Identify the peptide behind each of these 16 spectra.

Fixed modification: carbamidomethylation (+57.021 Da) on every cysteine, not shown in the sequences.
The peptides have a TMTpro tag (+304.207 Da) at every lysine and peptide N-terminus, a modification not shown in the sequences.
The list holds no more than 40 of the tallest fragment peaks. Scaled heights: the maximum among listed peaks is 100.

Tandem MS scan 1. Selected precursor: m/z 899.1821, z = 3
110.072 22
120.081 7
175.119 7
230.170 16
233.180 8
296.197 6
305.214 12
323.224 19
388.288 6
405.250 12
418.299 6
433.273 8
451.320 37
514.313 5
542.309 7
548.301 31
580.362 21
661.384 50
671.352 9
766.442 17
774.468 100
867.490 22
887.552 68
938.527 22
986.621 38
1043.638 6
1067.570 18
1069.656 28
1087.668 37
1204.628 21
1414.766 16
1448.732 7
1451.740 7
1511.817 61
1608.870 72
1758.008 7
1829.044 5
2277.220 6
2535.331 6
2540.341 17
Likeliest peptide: QDIILVTPPPLHEATWEK [0.99]
Modified residues: only the fixed ones
Peak annotations:
451.320,y1
580.362,y2
766.442,y3
867.490,y4
938.527,y5
1067.570,y6
1204.628,y7
1414.766,y9
1511.817,y10
1608.870,y11
433.273,b1
548.301,b2
661.384,b3
774.468,b4
887.552,b5
986.621,b6
1087.668,b7
1758.008,b13
1829.044,b14
1069.656,b7-H2O
405.250,internal PPPL
542.309,internal PPPLH
671.352,internal PPPLHE
110.072,imm. H
305.214,tag ion

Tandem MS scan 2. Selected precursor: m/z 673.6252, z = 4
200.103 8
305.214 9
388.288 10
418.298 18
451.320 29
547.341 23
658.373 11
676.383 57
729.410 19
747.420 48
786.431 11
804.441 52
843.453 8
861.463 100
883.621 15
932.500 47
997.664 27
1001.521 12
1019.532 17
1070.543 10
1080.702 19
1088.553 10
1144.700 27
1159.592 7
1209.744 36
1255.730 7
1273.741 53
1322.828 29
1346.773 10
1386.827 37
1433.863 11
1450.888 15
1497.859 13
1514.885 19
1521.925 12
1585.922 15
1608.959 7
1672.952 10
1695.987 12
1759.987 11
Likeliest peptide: LEEAGGASSAQLEM[+15.9949]NKK [0.99]
Modified residues: oxidation on M14
Peak annotations:
451.320,y1
883.621,y2
997.664,y3
1144.700,y4
1273.741,y5
1386.827,y6
1514.885,y7
1585.922,y8
1672.952,y9
1759.987,y10
418.298,b1
547.341,b2
676.383,b3
747.420,b4
804.441,b5
861.463,b6
932.500,b7
1019.532,b8
1080.702,y4-CH4SO
1209.744,y5-CH4SO
1255.730,y5-H2O
1322.828,y6-CH4SO
1450.888,y7-CH4SO
1497.859,y7-NH3
1521.925,y8-CH4SO
1608.959,y9-CH4SO
1695.987,y10-CH4SO
658.373,b3-H2O
729.410,b4-H2O
786.431,b5-H2O
843.453,b6-H2O
1001.521,b8-H2O
1088.553,b9-H2O
1159.592,b10-H2O
200.103,internal AQ
305.214,tag ion

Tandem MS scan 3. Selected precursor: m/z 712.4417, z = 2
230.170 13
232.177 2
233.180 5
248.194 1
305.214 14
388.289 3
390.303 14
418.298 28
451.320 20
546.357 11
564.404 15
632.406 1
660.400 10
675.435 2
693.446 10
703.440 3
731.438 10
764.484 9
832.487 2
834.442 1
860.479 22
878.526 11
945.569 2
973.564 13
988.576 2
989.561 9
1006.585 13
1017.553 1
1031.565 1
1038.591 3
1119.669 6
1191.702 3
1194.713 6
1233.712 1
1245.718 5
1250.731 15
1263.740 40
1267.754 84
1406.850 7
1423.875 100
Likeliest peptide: IQNAELK [0.99]
Modified residues: only the fixed ones
Peak annotations:
451.320,y1
564.404,y2
693.446,y3
764.484,y4
878.526,y5
1006.585,y6
418.298,b1
546.357,b2
660.400,b3
731.438,b4
860.479,b5
973.564,b6
675.435,y3-H2O
988.576,y6-H2O
989.561,y6-NH3
390.303,a1
632.406,a3
832.487,a5
945.569,a6
703.440,precursor-H2O 2+
1423.875,precursor
305.214,tag ion

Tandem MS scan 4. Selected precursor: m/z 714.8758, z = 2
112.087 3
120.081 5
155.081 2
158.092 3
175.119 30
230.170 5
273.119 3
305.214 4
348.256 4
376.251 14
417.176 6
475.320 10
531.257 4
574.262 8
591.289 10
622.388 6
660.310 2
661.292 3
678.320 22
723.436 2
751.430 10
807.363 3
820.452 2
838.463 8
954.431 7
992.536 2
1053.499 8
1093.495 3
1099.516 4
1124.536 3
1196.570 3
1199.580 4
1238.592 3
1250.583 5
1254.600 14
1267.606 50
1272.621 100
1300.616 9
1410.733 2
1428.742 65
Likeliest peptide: AVFESPGFDR [0.99]
Modified residues: only the fixed ones
Peak annotations:
175.119,y1
591.289,y5
678.320,y6
807.363,y7
954.431,y8
1053.499,y9
376.251,b1
475.320,b2
622.388,b3
751.430,b4
838.463,b5
992.536,b7
158.092,y1-NH3
273.119,y2-NH3
574.262,y5-NH3
660.310,y6-H2O
661.292,y6-NH3
820.452,b5-H2O
348.256,a1
723.436,a4
1428.742,precursor
417.176,internal PGFD
112.087,imm. R-NH3
120.081,imm. F
305.214,tag ion

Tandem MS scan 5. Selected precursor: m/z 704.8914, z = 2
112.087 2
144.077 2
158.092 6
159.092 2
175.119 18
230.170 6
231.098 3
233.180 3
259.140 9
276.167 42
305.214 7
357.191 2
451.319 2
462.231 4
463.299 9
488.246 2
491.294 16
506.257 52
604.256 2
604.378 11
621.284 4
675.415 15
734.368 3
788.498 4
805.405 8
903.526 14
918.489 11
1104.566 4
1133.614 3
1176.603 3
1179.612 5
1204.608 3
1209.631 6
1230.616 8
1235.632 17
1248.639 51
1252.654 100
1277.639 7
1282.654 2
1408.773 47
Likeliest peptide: WLALDTETR [0.99]
Modified residues: only the fixed ones
Peak annotations:
175.119,y1
276.167,y2
506.257,y4
621.284,y5
734.368,y6
805.405,y7
918.489,y8
491.294,b1
604.378,b2
675.415,b3
788.498,b4
903.526,b5
1133.614,b7
158.092,y1-NH3
259.140,y2-NH3
488.246,y4-H2O
604.256,y5-NH3
463.299,a1
1408.773,precursor
231.098,internal TE
112.087,imm. R-NH3
159.092,imm. W
305.214,tag ion

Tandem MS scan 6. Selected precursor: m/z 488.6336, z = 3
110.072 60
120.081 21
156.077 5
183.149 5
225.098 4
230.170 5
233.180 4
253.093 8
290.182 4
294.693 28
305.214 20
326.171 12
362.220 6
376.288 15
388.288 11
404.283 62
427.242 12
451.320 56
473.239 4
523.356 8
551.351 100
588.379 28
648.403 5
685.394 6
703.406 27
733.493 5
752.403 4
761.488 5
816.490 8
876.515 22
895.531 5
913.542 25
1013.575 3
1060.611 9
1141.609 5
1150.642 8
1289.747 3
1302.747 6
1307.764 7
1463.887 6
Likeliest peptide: VFPLDHK [0.99]
Modified residues: only the fixed ones
Peak annotations:
451.320,y1
588.379,y2
294.693,y2 2+
703.406,y3
816.490,y4
913.542,y5
1060.611,y6
404.283,b1
551.351,b2
648.403,b3
761.488,b4
876.515,b5
1013.575,b6
685.394,y3-H2O
895.531,y5-H2O
376.288,a1
523.356,a2
733.493,a4
1463.887,precursor
225.098,internal DH-CO
253.093,internal DH
326.171,internal PLD
473.239,internal FPLD
110.072,imm. H
120.081,imm. F
305.214,tag ion

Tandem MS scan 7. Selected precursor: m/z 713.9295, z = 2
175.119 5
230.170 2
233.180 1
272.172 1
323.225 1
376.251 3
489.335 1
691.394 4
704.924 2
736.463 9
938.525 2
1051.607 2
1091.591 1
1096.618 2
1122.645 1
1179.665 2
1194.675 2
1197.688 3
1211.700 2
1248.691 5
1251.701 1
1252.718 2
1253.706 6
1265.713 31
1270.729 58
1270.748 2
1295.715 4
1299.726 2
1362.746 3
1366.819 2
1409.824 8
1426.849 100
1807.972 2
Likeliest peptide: ALSDKER [0.90]
Modified residues: only the fixed ones
Peak annotations:
175.119,y1
736.463,y3
938.525,y5
1051.607,y6
376.251,b1
489.335,b2
691.394,b4
704.924,precursor-H2O 2+
1426.849,precursor

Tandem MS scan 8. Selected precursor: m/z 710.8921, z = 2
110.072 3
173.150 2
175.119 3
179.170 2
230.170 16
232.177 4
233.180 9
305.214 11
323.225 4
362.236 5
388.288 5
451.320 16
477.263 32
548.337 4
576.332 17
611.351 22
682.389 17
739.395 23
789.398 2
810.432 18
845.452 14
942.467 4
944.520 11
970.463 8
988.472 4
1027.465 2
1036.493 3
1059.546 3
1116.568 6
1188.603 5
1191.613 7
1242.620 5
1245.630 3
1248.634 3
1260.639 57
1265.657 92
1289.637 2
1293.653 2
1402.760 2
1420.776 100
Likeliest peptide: GDVYACK [0.99]
Modified residues: only the fixed ones
Peak annotations:
451.320,y1
611.351,y2
682.389,y3
845.452,y4
944.520,y5
1059.546,y6
362.236,b1
477.263,b2
576.332,b3
739.395,b4
810.432,b5
970.463,b6
548.337,a3
942.467,a6
1420.776,precursor
305.214,tag ion

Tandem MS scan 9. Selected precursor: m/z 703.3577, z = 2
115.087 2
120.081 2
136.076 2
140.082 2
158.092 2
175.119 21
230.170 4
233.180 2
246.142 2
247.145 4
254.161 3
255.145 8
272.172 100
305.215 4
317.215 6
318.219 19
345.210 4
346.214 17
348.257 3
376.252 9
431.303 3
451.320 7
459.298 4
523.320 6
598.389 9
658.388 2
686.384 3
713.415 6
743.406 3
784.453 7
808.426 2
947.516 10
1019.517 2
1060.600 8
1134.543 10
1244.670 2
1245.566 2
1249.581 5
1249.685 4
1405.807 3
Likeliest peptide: AFYGFEDPR [0.99]
Modified residues: only the fixed ones
Peak annotations:
175.119,y1
272.172,y2
376.252,b1
523.320,b2
686.384,b3
743.406,b4
1019.517,b6
1134.543,b7
158.092,y1-NH3
254.161,y2-H2O
255.145,y2-NH3
348.257,a1
658.388,a3
120.081,imm. F
136.076,imm. Y
305.215,tag ion

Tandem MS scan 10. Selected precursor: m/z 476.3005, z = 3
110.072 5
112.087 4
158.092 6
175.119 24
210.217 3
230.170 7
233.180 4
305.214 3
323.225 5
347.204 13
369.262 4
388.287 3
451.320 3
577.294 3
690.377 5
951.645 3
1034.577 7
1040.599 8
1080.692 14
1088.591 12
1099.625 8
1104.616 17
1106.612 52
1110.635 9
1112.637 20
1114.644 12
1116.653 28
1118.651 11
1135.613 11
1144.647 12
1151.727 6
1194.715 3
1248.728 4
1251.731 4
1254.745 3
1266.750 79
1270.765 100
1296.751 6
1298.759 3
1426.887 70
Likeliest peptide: KLTEATR [0.90]
Modified residues: only the fixed ones
Peak annotations:
175.119,y1
347.204,y3
577.294,y5
690.377,y6
369.262,b1 2+
951.645,b3
1080.692,b4
1151.727,b5
158.092,y1-NH3
1426.887,precursor
112.087,imm. R-NH3
305.214,tag ion

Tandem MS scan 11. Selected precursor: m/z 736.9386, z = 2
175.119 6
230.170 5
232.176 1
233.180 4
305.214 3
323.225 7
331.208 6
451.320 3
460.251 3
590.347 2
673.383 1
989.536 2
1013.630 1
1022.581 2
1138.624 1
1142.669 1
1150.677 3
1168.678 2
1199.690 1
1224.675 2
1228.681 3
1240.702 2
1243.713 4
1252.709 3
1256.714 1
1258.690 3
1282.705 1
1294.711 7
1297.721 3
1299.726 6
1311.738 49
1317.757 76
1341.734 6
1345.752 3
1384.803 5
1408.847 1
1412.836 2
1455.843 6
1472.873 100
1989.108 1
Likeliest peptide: FKEEGVR [0.90]
Modified residues: only the fixed ones
Peak annotations:
175.119,y1
331.208,y3
460.251,y4
1013.630,b3
1142.669,b4
1199.690,b5
1472.873,precursor
305.214,tag ion

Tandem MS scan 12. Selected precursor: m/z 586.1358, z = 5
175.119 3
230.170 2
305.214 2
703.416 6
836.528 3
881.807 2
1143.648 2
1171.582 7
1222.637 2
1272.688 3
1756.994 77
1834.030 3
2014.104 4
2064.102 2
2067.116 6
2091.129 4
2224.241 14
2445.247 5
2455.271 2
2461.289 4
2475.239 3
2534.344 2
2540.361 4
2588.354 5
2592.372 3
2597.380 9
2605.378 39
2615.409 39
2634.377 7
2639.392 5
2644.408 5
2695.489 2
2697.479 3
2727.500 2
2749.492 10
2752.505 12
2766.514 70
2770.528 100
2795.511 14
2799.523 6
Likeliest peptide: NQRPLTEEEKQEQTKR [0.90]
Modified residues: only the fixed ones
Peak annotations:
175.119,y1
836.528,y4
2014.104,y11
2224.241,y13
703.416,b3
1143.648,b7
1272.688,b8
1834.030,b10
2091.129,b12
305.214,tag ion

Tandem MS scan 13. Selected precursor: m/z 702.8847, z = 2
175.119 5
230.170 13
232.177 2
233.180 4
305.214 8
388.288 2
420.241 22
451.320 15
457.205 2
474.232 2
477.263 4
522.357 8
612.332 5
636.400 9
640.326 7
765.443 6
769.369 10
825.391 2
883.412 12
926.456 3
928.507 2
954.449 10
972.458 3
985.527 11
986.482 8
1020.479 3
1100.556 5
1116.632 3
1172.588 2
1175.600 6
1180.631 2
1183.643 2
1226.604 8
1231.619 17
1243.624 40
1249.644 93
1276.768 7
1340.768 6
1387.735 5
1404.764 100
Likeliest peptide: DGYENAK [0.99]
Modified residues: only the fixed ones
Peak annotations:
451.320,y1
522.357,y2
636.400,y3
765.443,y4
928.507,y5
985.527,y6
420.241,b1
477.263,b2
640.326,b3
769.369,b4
883.412,b5
954.449,b6
612.332,a3
926.456,a6
1404.764,precursor
305.214,tag ion

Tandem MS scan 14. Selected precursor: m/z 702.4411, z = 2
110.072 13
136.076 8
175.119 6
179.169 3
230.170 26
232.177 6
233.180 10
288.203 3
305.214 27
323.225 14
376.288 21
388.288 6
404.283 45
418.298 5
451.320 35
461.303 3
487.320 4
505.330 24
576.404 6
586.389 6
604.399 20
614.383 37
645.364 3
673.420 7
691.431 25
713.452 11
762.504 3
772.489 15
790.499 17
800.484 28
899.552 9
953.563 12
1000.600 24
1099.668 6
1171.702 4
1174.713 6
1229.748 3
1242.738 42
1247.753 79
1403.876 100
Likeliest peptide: VTVSVYK [0.99]
Modified residues: only the fixed ones
Peak annotations:
451.320,y1
614.383,y2
713.452,y3
800.484,y4
899.552,y5
1000.600,y6
404.283,b1
505.330,b2
604.399,b3
691.431,b4
790.499,b5
953.563,b6
487.320,b2-H2O
586.389,b3-H2O
673.420,b4-H2O
772.489,b5-H2O
376.288,a1
576.404,a3
762.504,a5
1403.876,precursor
136.076,imm. Y
305.214,tag ion

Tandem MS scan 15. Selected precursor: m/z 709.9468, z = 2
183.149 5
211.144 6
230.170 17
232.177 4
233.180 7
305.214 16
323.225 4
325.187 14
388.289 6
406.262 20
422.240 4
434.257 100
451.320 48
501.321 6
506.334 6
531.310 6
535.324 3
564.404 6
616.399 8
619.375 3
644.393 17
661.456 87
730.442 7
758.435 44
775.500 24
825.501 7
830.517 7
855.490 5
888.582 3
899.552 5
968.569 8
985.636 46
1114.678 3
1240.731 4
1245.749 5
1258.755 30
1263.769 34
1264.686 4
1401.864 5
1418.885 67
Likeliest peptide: EPLNPIK [0.99]
Modified residues: only the fixed ones
Peak annotations:
451.320,y1
564.404,y2
661.456,y3
775.500,y4
888.582,y5
985.636,y6
434.257,b1
531.310,b2
644.393,b3
758.435,b4
855.490,b5
968.569,b6
406.262,a1
616.399,a3
730.442,a4
1418.885,precursor
183.149,internal PL-CO
211.144,internal PL
325.187,internal PLN
422.240,internal PLNP
535.324,internal PLNPI
305.214,tag ion

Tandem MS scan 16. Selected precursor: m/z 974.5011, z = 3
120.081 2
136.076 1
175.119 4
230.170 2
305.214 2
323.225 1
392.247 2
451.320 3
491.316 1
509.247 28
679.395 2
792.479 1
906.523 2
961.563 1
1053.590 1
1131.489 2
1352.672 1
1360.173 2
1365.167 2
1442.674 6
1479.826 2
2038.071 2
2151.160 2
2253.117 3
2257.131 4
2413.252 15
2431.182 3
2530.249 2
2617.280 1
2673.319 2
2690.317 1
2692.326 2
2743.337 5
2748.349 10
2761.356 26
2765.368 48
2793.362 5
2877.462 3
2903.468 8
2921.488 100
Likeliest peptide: SVSTLNFGVNRPTISCIFDYGNR [0.99]
Modified residues: only the fixed ones
Peak annotations:
175.119,y1
509.247,y4
1131.489,y9
1442.674,y12
2431.182,y21
2530.249,y22
392.247,b1
491.316,b2
679.395,b4
792.479,b5
906.523,b6
1053.590,b7
1479.826,b11
2038.071,b16
2151.160,b17
2413.252,b19
2921.488,precursor
120.081,imm. F
136.076,imm. Y
305.214,tag ion

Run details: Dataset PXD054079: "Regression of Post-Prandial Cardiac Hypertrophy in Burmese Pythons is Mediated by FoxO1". This sample is of Python bivittatus origin. The digesting enzyme was trypsin. Which instrument? Q Exactive HF-X. Multiply charged fragments may be listed at their singly charged m/z, since the data were charge-deconvoluted.